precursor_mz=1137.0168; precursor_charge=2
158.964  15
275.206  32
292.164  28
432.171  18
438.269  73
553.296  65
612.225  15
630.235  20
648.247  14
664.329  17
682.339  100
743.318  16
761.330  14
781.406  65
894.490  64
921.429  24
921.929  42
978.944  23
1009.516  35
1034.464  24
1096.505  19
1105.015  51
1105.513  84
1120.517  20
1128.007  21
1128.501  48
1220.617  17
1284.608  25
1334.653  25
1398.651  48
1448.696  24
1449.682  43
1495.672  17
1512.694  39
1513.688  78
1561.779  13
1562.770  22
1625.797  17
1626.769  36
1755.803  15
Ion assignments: 275.21 (y2), 438.27 (y3), 553.30 (y4), 682.34 (y5), 781.41 (y6), 894.49 (y7), 1009.52 (y8), 1284.61 (y10), 1398.65 (y11), 1512.69 (y12), 921.43 (y15 2+), 978.94 (y16 2+), 432.17 (b4), 648.25 (b6), 761.33 (b7), 664.33 (y5-H2O), 1220.62 (y10-CH4SO), 1334.65 (y11-CH4SO), 1448.70 (y12-CH4SO), 1495.67 (y12-NH3), 1561.78 (y13-CH4SO), 1034.46 (y17-NH3 2+), 630.24 (b6-H2O), 743.32 (b7-H2O), 1105.02 (precursor-CH4SO 2+), 1128.01 (precursor-H2O 2+), 1128.50 (precursor-NH3 2+), 292.16 (YK internal), 921.93 (y15 2+ 13C), 1105.51 (precursor-CH4SO 2+ 13C), 1562.77 (y13-CH4SO 13C)
Peptide: TSQN[Deamidated]SELNNM[Oxidation]QDLVEDYKK
Probability: 95%
Mods: deamidation on N4 and oxidation on M10
Monoisotopic mass: 2272.0165 Da
Mass error: +1.1 ppm
Bond coverage: 13 of 18
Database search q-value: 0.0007
Protein's organism: Homo sapiens
Neutral mass: 2272.019 Da
Order not fixed by the main ion series: T1-Q3, S5-E6, M10-Q11

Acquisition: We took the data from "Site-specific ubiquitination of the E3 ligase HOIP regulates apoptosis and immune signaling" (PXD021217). The sample was taken from Homo sapiens. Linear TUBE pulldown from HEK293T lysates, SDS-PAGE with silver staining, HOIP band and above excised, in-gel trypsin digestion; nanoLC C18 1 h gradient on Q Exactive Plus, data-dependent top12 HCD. The sample: strain: HEK293T; material: cells; extract: GST-linear TUBE pulldown, in-gel tryptic digest. Proteins were proteolysed with trypsin. Fragmentation method: HCD.